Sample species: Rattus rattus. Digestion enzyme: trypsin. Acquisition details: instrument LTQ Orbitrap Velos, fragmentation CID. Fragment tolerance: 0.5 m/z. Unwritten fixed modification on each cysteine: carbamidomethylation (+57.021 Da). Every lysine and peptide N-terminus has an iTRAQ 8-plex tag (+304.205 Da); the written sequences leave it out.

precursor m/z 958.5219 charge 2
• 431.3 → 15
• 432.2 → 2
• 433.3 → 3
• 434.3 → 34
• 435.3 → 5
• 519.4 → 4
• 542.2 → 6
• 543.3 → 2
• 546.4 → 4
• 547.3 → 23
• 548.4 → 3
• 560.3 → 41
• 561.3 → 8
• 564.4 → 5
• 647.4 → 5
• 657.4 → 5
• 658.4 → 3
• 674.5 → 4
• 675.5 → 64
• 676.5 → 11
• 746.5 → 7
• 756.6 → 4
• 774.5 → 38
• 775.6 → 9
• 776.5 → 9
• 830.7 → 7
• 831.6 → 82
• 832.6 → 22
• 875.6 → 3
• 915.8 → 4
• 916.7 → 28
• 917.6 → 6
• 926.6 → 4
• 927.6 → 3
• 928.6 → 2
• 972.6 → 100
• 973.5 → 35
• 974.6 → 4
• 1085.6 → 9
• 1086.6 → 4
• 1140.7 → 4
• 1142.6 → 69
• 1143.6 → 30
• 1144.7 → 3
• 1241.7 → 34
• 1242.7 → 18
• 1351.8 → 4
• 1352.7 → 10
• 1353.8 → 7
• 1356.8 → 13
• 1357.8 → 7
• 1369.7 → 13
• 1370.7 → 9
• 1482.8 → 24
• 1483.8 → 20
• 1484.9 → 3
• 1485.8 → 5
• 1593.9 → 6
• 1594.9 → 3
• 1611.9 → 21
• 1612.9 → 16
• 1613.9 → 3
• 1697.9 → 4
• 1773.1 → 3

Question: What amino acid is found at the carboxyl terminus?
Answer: Arginine (R)

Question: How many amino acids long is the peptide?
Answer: 15 amino acid residues.

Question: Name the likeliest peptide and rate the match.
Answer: ELQVGIPVTDEAGQR
Est. probability: 99%
Next best: none

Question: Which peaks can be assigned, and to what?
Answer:
431.3 y4
432.2 y4+i
434.3 b1
435.3 b1+i
519.4 a2
542.2 y5-H2O
547.3 b2
548.4 b2+i
560.3 y5
561.3 y5+i
647.4 a3
675.5 b3
676.5 b3+i
746.5 a4
756.6 b4-H2O
774.5 b4
775.6 b4+i
831.6 b5
832.6 b5+i
875.6 y8
916.7 a6
926.6 b6-H2O
972.6 y9
973.5 y9+i
1085.6 y10
1086.6 y10+i
1140.7 b8
1142.6 y11
1143.6 y11+i
1241.7 y12
1242.7 y12+i
1351.8 y13-H2O
1352.7 y13-NH3
1353.8 y13-NH3+i
1356.8 b10
1357.8 b10+i
1369.7 y13
1370.7 y13+i
1482.8 y14
1483.8 y14+i
1485.8 b11
1613.9 b13

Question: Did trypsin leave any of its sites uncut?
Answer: Count: 0.

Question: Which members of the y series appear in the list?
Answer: y4, y5, y8, y9, y10, y11, y12, y13 and y14.

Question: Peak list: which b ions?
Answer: b1, b2, b3, b4, b5, b8, b10, b11 and b13.

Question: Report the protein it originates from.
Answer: Sideroflexin-3 (Sfxn3, Q9JHY2, Rattus norvegicus), residues 199 to 213.